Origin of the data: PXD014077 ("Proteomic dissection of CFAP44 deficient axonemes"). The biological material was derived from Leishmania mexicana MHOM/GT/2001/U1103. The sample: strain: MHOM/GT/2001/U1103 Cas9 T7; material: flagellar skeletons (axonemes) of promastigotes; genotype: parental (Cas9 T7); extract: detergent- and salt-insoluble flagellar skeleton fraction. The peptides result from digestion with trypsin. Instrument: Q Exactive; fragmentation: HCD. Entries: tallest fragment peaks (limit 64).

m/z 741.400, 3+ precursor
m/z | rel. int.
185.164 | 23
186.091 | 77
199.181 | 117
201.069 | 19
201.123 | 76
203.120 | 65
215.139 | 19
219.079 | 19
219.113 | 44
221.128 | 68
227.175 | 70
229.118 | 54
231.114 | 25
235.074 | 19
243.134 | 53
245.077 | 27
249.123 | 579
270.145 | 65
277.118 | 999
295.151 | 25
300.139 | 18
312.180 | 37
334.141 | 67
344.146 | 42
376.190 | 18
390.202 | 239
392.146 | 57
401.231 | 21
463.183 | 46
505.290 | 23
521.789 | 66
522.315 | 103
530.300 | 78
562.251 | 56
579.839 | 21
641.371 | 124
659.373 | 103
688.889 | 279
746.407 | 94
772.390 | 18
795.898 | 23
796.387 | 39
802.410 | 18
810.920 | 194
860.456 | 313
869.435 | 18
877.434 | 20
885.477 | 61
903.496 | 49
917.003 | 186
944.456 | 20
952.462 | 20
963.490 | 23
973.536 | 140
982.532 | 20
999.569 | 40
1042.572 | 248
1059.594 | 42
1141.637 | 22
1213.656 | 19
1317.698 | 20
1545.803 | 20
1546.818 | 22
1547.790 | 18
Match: FELIVEDFAVPFRHPLHR
Probability correct: 99%
Could also be: nothing close
Modified residues: none | Formula: C106H156N28O25 | Calculated monoisotopic mass: 2221.1796 Da | Intensity explained: 82% | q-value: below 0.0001 | Protein match: Paraflagellar rod component (LMXM_36_5870, E9AU22) | Residues: 42-59 | Species: Leishmania mexicana | Measured neutral mass: 2221.178 Da
Peak labels: 199.18 (internal-LI-CO); 201.12 (internal-VE-CO); 215.14 (internal-EL-CO); 219.11 (internal-FA); 227.18 (internal-LI); 229.12 (internal-VE); 243.13 (internal-EL); 245.08 (internal-ED); 249.12 (a2); 277.12 (b2); 295.15 (y2-NH3); 312.18 (y2); 334.14 (internal-DFA); 344.15 (internal-VED); 390.20 (b3); 392.15 (internal-EDF); 401.23 (internal-PFR); 463.18 (internal-EDFA); 505.29 (y4-NH3); 521.79 (y8-NH3 2+); 522.32 (y4); 530.30 (y8 2+); 579.84 (y9 2+); 659.37 (y5); 688.89 (y11 2+); 746.41 (y12 2+); 802.41 (y13-NH3 2+); 810.92 (y13 2+); 860.46 (y14 2+); 917.00 (y15 2+); 973.54 (y16 2+); 1042.57 (y8-NH3); 1059.59 (y8); 1141.64 (y9-NH3); 1545.80 (b13-H2O); 1546.82 (b13-H2O M+1)